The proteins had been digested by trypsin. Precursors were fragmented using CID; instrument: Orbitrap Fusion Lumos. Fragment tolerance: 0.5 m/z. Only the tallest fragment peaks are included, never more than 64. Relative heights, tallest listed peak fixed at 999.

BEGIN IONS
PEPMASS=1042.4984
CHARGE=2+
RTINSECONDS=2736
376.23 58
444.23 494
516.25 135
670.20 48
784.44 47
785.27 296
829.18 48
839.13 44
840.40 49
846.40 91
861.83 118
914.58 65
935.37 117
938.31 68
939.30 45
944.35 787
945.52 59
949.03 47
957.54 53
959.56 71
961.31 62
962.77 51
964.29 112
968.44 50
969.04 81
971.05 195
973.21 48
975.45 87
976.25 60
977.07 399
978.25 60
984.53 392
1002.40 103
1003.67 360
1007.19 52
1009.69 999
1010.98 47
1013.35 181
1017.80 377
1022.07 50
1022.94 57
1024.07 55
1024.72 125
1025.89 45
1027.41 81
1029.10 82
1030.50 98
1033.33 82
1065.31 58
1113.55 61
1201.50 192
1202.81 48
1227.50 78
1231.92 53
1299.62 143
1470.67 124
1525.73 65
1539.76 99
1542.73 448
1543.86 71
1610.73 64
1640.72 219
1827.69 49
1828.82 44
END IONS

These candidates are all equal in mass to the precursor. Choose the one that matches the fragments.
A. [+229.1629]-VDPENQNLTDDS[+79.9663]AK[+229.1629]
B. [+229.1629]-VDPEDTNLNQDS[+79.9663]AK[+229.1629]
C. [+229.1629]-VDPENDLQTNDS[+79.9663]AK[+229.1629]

Answer: B, [+229.1629]-VDPEDTNLNQDS[+79.9663]AK[+229.1629]. Ion matches (b and y): 8 for A, 11 for B and 8 for C.

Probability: 99%
Labelled peaks: 376.23 is y1, 444.23 is b2, 516.25 is y3-H3PO4, 670.20 is b4, 785.27 is b5, 840.40 is y5-NH3, 1033.33 is prec-H2O++, 1113.55 is b8, 1201.50 is y9-H3PO4, 1227.50 is b9, 1299.62 is y9, 1470.67 is b11, 1525.73 is y11-H2O, 1539.76 is b12-H3PO4, 1542.73 is y12-H3PO4, 1543.86 is y12-H3PO4 isotope, 1610.73 is b13-H3PO4, 1640.72 is y12